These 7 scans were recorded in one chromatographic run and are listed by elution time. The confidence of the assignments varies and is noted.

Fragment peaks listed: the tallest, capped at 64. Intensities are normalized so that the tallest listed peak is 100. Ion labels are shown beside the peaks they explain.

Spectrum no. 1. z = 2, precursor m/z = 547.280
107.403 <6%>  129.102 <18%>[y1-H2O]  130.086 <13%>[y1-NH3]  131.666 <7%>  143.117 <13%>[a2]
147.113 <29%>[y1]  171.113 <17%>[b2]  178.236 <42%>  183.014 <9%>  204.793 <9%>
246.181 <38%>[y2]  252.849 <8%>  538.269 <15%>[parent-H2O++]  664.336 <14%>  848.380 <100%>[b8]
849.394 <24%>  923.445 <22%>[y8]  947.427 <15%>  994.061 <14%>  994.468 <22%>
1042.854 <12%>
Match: VAVDQPTDVK with a sodium ion in place of a proton (+21.982 Da) (unlocalised) - 0.40

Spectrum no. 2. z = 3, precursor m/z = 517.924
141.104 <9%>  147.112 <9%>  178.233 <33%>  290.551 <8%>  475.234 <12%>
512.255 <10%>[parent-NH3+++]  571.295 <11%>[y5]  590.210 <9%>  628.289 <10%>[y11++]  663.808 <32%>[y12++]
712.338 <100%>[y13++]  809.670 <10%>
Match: KPAATFIDDNPNAR with a sodium ion in place of a proton (+21.982 Da); the site is not settled - 0.40

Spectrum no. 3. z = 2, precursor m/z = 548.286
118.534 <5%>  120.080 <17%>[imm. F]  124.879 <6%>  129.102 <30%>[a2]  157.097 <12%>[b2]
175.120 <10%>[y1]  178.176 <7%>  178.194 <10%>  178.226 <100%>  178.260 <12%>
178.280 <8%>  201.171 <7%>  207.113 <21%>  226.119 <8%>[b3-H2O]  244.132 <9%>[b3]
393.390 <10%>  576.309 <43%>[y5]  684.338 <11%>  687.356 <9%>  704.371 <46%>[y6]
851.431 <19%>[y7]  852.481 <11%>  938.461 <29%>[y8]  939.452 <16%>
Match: GVSFQSSNLR via the M+1 peak - 0.99
Source protein: Uncharacterized protein (I4F81_000687, A0ACC3BKD1)
Position in protein: 50-59
Order not shown by the fragments: G1-V2, S6-L9

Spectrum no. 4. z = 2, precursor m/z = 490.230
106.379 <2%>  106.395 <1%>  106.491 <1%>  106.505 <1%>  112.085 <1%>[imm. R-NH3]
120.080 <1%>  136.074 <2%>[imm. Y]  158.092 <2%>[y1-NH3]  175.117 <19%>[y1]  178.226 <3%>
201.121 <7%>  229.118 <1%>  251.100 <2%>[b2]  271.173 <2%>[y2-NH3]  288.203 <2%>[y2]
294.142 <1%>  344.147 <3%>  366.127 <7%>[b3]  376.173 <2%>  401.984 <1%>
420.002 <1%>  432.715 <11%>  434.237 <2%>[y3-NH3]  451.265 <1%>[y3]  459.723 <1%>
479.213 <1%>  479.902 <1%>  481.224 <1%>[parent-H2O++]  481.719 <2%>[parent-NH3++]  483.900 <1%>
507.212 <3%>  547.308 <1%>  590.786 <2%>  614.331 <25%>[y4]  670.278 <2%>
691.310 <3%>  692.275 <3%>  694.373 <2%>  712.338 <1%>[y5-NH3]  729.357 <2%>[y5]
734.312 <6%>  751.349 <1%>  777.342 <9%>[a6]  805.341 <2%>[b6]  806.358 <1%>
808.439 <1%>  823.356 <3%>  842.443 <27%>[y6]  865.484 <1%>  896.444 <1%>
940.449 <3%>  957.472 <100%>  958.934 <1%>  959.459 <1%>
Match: DLDYYLR with a sodium ion in place of a proton (+21.982 Da) (unlocalised) - 0.90

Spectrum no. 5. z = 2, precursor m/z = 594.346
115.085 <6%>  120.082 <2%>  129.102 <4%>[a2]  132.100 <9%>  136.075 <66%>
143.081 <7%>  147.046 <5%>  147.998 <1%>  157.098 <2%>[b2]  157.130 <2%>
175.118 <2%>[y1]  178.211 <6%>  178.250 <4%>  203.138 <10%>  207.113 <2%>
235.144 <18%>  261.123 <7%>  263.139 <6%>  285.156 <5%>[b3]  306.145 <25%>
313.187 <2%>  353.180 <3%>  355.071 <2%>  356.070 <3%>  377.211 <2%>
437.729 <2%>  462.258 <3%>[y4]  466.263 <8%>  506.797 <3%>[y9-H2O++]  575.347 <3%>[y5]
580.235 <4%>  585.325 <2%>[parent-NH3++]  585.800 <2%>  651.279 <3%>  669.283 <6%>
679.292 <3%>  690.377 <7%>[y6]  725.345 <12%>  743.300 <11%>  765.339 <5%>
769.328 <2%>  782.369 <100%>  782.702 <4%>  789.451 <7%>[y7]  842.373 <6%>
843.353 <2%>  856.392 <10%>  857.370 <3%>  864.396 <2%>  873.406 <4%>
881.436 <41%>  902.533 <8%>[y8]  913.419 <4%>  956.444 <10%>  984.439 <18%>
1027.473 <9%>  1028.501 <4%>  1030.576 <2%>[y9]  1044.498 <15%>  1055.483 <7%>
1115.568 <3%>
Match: GVQLVDIVSTR via the M+1 peak - 0.85
Source protein: Uncharacterized protein (I4F81_001502, A0ACC3BMT7)
Position in protein: 423-433
Order not shown by the fragments: G1-V2, V8-T10

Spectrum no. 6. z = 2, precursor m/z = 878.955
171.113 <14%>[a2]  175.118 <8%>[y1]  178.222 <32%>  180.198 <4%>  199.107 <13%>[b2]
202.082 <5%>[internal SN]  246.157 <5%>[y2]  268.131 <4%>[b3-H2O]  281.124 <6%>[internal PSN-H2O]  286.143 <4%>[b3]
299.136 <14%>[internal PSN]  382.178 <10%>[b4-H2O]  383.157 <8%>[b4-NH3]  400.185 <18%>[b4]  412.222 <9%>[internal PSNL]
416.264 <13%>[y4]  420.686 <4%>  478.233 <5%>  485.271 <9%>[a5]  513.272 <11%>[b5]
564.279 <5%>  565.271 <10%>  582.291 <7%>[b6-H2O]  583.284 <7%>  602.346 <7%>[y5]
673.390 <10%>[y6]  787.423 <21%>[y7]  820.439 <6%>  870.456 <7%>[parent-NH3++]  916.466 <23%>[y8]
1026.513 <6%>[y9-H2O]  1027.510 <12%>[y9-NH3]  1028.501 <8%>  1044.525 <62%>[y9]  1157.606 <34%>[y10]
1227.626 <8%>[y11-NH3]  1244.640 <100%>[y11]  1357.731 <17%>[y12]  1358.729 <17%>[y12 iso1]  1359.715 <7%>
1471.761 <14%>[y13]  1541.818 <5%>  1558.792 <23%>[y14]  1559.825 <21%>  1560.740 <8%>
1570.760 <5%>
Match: TPSNLSIQENAWGLAR - 0.99
Order not shown by the fragments: T1-P2, G13-L14

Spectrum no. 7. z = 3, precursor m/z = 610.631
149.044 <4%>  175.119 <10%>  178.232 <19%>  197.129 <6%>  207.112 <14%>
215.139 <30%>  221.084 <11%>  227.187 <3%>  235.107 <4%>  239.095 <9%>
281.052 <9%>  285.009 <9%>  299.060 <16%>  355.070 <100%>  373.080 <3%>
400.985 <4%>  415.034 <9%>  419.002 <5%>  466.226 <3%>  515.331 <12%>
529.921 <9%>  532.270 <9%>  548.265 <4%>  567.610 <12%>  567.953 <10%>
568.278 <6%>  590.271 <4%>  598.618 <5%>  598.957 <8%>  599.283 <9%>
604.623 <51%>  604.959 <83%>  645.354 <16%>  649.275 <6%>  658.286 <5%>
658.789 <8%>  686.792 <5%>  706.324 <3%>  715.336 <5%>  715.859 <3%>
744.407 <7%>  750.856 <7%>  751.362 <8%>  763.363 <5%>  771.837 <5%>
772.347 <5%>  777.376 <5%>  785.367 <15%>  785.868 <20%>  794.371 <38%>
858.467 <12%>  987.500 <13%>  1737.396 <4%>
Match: no peptide assigned

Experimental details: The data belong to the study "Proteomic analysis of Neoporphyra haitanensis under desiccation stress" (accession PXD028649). The sample originates from Pyropia haitanensis. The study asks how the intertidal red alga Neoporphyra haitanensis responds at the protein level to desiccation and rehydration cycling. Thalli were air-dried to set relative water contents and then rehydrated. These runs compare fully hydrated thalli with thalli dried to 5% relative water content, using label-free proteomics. Experimental condition: material: thalli; treatment: hydrated (control). Protease for the digest: trypsin. Acquisition details: instrument Orbitrap Fusion Lumos, fragmentation HCD.